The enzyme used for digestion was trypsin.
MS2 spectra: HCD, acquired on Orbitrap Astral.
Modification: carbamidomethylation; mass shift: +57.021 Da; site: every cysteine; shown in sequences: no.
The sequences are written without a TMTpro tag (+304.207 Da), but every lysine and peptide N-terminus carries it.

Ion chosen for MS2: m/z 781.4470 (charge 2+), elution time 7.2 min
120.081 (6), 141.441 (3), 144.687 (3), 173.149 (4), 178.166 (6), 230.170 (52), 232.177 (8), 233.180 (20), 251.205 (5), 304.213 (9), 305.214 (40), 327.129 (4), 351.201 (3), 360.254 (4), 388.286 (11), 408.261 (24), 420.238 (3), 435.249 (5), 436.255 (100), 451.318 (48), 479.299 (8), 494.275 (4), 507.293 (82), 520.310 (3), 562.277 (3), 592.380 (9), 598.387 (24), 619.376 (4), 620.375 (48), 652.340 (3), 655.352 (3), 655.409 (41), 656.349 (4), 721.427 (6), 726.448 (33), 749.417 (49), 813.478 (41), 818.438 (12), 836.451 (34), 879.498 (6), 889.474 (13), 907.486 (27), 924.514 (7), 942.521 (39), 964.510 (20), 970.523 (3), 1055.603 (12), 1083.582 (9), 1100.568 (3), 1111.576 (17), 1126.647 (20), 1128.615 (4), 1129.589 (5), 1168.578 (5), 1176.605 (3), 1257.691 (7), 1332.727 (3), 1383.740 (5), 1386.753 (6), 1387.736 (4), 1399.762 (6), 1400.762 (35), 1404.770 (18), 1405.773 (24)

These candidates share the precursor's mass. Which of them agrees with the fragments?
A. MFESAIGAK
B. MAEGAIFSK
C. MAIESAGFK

Choose C, MAIESAGFK. Compare the matched b and y ions: 4 for A, 6 for B and 16 for C.

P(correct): 0.99
Assignments:
- imm F, 120.081
- whole tag, 305.214
- a1, 408.261
- b1, 436.255
- y1, 451.318
- a2, 479.299
- b2, 507.293
- a3, 592.380
- y2, 598.387
- b3, 620.375
- y3, 655.409
- a4, 721.427
- y4, 726.448
- b4, 749.417
- y5, 813.478
- b5-H2O, 818.438
- b5, 836.451
- a6, 879.498
- b6-H2O, 889.474
- b6, 907.486
- y6-H2O, 924.514
- y6, 942.521
- b7, 964.510
- y7, 1055.603
- a8, 1083.582
- b8, 1111.576
- y8, 1126.647